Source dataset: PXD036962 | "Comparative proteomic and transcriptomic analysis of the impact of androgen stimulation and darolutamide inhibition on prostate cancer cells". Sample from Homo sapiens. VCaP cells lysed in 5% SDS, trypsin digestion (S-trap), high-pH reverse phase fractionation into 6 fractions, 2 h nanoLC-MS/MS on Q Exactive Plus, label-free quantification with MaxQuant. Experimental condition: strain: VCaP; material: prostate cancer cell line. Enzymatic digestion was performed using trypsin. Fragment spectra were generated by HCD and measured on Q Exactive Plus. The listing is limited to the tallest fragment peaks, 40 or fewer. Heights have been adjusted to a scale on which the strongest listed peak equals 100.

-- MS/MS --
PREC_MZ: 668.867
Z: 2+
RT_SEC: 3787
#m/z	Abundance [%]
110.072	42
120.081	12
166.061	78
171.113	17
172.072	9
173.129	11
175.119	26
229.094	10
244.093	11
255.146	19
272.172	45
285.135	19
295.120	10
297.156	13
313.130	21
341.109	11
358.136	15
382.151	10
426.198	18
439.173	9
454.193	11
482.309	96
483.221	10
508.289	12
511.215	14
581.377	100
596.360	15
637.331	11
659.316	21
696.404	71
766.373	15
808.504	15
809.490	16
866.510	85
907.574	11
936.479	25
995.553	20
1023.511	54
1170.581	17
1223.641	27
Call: IGGNEGIDVPIPR
P(correct): 0.99
PTMs: none
Bonds covered: 10 of 12
Protein match: Far upstream element-binding protein 1 (FUBP1, Q96AE4)
Protein's organism: Homo sapiens
Residues the ladder does not order: G3-N4, P10-I11
Matched peaks:
171.113	b2
172.072	internal-GN
175.119	y1
229.094	internal-GGN
244.093	internal-NE
255.146	y2-17
272.172	y2
358.136	internal-GGNE
454.193	b5-17
482.309	y4
511.215	b6-17
581.377	y5
696.404	y6
809.490	y7
866.510	y8
995.553	y9
1223.641	y12